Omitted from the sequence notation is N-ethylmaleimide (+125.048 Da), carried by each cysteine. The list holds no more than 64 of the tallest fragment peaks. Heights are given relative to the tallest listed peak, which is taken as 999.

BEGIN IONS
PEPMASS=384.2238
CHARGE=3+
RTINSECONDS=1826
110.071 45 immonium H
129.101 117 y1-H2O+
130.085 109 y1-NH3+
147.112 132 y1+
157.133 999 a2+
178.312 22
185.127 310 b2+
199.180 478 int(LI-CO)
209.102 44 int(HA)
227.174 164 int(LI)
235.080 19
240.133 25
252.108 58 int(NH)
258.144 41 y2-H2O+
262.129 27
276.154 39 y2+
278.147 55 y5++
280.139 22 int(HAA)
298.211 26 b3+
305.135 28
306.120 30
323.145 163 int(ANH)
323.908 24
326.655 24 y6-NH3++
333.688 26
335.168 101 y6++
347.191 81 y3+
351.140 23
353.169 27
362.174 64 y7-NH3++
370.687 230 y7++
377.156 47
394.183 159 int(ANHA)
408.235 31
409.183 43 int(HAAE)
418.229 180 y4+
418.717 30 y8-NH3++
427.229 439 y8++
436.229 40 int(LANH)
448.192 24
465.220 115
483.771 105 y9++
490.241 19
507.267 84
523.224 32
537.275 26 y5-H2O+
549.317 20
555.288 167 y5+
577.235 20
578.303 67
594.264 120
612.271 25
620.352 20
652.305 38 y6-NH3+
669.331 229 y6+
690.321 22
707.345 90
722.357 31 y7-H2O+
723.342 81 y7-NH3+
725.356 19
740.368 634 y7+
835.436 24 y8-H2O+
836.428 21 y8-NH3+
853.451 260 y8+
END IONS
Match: ALILANHAAEK [confident]
Chemical formula: C51H87N15O15; Calculated mass: 1149.6506 Da; Explained intensity: 85%; Bonds covered: 9 of 10; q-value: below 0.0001; Protein match: Adenosine kinase (FGENESH: predicted gene_1.17, A0A0K3CAI2); Peptide ends: one end was not made by the enzyme

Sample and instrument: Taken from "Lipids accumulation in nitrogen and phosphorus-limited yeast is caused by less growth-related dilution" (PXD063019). The study covers Yarrowia lipolytica and Rhodotorula toruloides. The sample: strain: IFO0880; material: cells; method: label-free data-dependent acquisition, Orbitrap Fusion Lumos. Digested with trypsin. Precursor fragmentation: HCD.